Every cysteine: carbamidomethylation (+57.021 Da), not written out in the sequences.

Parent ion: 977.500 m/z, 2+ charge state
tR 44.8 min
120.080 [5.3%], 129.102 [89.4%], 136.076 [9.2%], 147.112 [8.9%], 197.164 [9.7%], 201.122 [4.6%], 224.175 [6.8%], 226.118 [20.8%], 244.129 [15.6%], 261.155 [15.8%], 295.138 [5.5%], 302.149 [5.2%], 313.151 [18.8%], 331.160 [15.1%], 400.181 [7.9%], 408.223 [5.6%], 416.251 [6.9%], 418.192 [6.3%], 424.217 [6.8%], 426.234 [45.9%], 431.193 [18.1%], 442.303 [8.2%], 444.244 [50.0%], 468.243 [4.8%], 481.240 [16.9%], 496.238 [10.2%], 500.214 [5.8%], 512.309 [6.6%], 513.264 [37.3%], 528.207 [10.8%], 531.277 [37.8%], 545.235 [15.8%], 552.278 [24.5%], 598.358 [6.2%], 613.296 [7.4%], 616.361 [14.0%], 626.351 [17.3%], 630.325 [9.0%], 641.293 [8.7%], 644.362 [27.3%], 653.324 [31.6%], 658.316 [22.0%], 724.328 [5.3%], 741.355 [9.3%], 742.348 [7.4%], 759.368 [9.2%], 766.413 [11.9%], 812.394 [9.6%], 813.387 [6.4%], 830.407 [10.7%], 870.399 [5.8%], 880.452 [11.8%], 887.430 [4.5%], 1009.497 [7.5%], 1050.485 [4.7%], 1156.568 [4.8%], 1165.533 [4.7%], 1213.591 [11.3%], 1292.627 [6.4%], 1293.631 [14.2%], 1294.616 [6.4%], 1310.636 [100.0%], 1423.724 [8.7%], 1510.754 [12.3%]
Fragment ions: y12 at 1310.636 | y1-H2O at 129.102 | b4 at 444.244 | b4-H2O at 426.234 | b5 at 531.277 | b5-H2O at 513.264 | y6 at 653.324 | b6 at 644.362 | y5 at 552.278 | internal-PGFENL at 658.316 | b3-H2O at 313.151 | internal-PGFE at 431.193 | b6-H2O at 626.351 | y4 at 481.240 | y2 at 261.155 | internal-PGFEN at 545.235 | y2-NH3 at 244.129 | b3 at 331.160 | y14 at 1510.754 | y7 at 766.413 | y8 at 880.452 | y11 at 1213.591 | Imm-Y at 136.076 | y1 at 147.112 | y13 at 1423.724 | internal-KLSL at 442.303 | y9 at 1009.497 | a4 at 416.251 | y3 at 424.217 | y12-H2O at 1292.627 | Imm-F at 120.080 | internal-PGF at 302.149 | y10 at 1156.568 | internal-LS at 201.122
Interpretation: SDKLSLPGFENLTAGYNK
Estimated probability: 99%
Modifications: none
Formula: C87H136N22O29
Calculated monoisotopic mass: 1952.9844 Da
Matched intensity: 75%
Bonds covered: 15 of 17
Order not fixed by the main ion series: S1-K3

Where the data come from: Recorded for this sample: run type: standard. Fragment ions were generated by HCD. The sample consists of synthetic peptides.